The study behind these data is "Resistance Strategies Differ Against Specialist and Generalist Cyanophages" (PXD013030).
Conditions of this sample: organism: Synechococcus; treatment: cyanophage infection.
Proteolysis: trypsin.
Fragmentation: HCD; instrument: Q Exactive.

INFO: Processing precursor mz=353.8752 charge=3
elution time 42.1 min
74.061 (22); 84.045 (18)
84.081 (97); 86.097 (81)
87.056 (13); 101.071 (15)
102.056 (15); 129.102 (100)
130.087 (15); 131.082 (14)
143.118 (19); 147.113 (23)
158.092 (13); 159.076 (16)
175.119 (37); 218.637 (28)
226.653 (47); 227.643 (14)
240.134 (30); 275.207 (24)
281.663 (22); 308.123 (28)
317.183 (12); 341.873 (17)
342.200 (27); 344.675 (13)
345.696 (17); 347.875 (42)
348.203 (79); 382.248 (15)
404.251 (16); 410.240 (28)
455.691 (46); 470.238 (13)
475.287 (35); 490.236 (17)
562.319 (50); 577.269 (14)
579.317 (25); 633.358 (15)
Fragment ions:
- y1-H2O, 129.102
- imm(K-NH3), 84.081
- imm(L/I), 86.097
- precursor-NH3+++, 348.203
- y5, 562.319
- precursor-H2O+++, 347.875
- y4, 475.287
- b2-NH3, 240.134
- b4-NH3, 410.240
- y2, 275.207
- y1, 147.113
- y5++, 281.663
- y1++, 74.061
- imm(E-H2O), 84.045
- y3, 404.251
- int AS, 159.076
- y1-NH3, 130.087
- y6, 633.358
- imm(E), 102.056
- a1, 101.071
- int AS-CO, 131.082
- y6++, 317.183
Suggested sequence: QKGIASAEKK
Assignment confidence: 0.90
Modified residues: none; Formula: C45H82N14O15; Monoisotopic mass: 1058.6084 Da; Cleavages seen: 6 of 9; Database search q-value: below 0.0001